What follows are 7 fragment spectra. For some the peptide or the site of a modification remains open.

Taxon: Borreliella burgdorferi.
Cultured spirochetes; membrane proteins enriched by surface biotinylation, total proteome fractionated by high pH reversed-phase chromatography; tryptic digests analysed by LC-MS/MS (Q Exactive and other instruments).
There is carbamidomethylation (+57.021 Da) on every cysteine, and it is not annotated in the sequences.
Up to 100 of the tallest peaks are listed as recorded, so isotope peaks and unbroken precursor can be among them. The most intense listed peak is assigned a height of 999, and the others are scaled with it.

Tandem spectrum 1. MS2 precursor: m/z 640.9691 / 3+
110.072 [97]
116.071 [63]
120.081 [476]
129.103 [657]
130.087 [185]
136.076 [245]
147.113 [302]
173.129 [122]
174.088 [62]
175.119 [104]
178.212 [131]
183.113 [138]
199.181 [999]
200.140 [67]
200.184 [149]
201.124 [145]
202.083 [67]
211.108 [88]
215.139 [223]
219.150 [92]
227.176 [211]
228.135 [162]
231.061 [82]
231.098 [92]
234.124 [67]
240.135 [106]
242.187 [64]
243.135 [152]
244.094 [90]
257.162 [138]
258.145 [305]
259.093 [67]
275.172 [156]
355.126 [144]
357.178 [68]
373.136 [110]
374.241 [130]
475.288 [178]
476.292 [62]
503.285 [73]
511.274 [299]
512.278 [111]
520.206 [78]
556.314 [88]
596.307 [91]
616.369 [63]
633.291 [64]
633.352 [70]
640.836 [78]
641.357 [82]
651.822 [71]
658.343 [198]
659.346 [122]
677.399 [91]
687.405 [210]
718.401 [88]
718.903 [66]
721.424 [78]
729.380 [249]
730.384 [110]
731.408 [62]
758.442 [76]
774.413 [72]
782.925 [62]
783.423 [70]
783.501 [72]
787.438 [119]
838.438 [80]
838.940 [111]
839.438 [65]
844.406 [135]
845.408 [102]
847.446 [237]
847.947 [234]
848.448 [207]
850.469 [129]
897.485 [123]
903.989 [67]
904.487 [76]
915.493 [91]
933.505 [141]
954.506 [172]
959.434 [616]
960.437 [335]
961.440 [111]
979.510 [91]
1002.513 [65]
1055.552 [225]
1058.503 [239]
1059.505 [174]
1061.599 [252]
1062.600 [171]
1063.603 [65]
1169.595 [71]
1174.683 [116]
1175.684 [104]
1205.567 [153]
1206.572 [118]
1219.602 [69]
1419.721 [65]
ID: LSENGDVFVN[Deamidated]DAFGAAHR via the M+1 peak - 98%
Peaks accounted for: Imm-H = 110.072, Imm-F = 120.081, a2 = 173.129, y1 = 175.119, b2-H2O = 183.113, b2 = 201.124, y5 = 511.274, y5+i = 512.278, y6 = 658.343, y6+i = 659.346, y7 = 729.380, y7+i = 730.384, y8 = 844.406, y8+i = 845.408, y9 = 959.434, parent^2 = 960.437, y10 = 1058.503, y10+i = 1059.505, y11 = 1205.567, y11+i = 1206.572

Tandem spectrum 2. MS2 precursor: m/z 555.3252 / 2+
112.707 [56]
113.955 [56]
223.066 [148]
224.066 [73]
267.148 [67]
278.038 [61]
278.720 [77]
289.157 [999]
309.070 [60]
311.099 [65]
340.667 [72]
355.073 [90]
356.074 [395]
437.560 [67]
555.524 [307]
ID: unassigned

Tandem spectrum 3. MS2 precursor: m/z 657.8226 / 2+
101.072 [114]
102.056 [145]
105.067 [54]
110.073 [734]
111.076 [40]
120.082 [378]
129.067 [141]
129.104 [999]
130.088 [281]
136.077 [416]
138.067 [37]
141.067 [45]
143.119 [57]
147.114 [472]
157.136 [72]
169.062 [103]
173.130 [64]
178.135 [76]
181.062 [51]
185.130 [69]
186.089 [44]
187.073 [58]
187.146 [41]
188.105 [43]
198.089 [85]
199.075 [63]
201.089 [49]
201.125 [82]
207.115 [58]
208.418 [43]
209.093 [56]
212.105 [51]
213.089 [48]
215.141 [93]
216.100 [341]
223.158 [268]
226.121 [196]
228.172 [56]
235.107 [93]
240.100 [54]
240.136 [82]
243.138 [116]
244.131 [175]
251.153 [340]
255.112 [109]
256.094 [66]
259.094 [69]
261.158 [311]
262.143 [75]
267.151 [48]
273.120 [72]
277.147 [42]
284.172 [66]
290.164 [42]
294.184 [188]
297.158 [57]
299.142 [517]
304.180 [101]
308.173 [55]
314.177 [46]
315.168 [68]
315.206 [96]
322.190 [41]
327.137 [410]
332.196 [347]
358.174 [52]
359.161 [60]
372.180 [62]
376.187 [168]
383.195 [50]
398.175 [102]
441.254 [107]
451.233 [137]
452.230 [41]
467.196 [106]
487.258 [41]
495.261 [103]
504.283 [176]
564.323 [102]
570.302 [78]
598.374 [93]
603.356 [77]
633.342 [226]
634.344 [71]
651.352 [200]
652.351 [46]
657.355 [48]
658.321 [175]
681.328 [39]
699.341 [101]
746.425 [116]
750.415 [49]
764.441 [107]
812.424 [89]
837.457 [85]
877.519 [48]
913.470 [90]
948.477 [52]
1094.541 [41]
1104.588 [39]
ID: SFDLNSFKN[Deamidated]NK - 50%; else SFDLNSFKNN[Deamidated]K - 50%
Localization is not certain.
Peaks accounted for for the leading candidate: Imm-F = 120.082, y1-H2O = 129.104, y1-NH3 = 130.088, y1 = 147.114, a2 = 207.115, b2 = 235.107, y2-NH3 = 244.131, y2 = 261.158, y3-H2O = 358.174, y3-NH3 = 359.161, y3 = 376.187, y4-NH3 = 487.258, y4 = 504.283, y5 = 651.352, y5+i = 652.351

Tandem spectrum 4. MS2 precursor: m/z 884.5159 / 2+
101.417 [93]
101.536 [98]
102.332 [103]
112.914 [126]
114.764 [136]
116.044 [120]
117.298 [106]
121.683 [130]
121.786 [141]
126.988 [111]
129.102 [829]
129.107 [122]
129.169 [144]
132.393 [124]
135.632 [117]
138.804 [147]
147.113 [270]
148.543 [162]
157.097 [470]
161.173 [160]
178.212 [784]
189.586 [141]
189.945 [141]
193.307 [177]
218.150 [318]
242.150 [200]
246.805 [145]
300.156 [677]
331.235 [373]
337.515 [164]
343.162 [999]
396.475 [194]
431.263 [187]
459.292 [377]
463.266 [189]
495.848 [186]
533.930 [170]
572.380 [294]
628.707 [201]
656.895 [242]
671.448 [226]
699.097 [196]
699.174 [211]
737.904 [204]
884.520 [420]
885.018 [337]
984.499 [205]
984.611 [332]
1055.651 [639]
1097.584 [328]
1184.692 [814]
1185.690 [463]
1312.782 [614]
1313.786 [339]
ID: [Acetyl]-LADIKEAAELVLQIAK via the M+1 peak - 99%
Peaks accounted for: y1-H2O = 129.102, y1 = 147.113, y2 = 218.150, ADI internal = 300.156, y3 = 331.235, y4 = 459.292, y5 = 572.380, y12^2 = 656.895, y6 = 671.448, y9 = 984.611, y10 = 1055.651, y11 = 1184.692, y11+i = 1185.690, y12 = 1312.782, y12+i = 1313.786

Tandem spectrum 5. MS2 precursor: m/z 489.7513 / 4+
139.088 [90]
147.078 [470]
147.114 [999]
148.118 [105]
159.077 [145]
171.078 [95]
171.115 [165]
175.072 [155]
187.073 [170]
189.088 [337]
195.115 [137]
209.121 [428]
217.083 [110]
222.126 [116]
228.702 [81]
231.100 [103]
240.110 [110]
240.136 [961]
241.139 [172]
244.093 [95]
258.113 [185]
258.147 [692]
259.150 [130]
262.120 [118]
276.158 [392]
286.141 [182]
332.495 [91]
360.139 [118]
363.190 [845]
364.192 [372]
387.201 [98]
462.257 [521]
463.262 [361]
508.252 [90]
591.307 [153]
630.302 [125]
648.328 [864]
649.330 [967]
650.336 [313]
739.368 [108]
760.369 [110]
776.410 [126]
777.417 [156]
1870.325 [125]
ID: no reliable match

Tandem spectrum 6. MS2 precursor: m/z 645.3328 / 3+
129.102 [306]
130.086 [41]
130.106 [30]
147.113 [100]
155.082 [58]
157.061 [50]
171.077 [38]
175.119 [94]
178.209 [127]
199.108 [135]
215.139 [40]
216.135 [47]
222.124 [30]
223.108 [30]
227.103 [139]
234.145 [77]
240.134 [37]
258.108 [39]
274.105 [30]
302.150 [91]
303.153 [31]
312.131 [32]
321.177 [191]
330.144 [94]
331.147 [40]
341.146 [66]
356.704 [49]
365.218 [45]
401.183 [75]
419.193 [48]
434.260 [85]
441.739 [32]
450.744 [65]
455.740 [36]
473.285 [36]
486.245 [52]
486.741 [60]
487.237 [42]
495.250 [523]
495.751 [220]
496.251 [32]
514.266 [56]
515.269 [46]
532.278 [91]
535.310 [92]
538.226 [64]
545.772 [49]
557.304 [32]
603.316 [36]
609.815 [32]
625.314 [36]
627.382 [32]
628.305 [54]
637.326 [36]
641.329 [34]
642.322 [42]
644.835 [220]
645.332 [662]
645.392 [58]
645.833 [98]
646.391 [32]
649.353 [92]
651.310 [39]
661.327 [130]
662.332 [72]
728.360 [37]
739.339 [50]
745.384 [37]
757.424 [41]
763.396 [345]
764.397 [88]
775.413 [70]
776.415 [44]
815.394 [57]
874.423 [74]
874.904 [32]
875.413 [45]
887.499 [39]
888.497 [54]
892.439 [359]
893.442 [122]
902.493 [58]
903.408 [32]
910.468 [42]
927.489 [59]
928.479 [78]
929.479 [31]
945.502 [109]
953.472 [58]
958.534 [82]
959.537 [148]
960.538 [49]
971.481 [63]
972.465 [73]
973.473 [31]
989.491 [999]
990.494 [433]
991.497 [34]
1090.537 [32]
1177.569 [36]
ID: unassigned

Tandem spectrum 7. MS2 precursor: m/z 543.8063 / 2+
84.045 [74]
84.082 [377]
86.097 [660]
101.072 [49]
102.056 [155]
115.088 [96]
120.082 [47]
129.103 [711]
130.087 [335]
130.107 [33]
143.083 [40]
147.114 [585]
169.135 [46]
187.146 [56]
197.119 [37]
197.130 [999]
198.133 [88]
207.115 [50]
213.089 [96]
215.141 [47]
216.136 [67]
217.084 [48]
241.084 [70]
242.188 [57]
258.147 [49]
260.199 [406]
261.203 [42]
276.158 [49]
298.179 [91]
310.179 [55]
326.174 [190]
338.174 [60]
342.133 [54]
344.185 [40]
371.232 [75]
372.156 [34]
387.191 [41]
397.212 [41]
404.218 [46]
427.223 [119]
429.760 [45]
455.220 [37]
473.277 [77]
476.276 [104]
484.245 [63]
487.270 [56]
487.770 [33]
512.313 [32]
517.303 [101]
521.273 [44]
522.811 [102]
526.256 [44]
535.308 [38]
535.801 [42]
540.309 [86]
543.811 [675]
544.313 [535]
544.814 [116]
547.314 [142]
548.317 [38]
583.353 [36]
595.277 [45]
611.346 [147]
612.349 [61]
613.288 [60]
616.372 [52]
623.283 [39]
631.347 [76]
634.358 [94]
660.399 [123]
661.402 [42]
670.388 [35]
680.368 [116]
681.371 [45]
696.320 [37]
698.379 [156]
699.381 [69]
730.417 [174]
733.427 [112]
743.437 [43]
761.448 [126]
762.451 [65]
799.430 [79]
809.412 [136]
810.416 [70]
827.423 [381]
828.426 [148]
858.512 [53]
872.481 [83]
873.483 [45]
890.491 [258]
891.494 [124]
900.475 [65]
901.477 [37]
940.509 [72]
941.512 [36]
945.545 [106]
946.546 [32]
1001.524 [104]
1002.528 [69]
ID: KLN[Deamidated]NNELLK - 80%
Peaks accounted for: Imm-E-H2O = 84.045, Imm-K-NH3 = 84.082, Imm-L/I = 86.097, Imm-E = 102.056, y1-H2O = 129.103, y1-NH3 = 130.087, y1-H2O+i = 130.107, y1 = 147.114, b2 = 242.188, y2 = 260.199, y2+i = 261.203, parent-NH3^2 = 535.308, parent-NH3^2+i = 535.801, parent^2 = 543.811, parent^2+i = 544.313, parent^2+2i = 544.814, y5 = 616.372, y6 = 730.417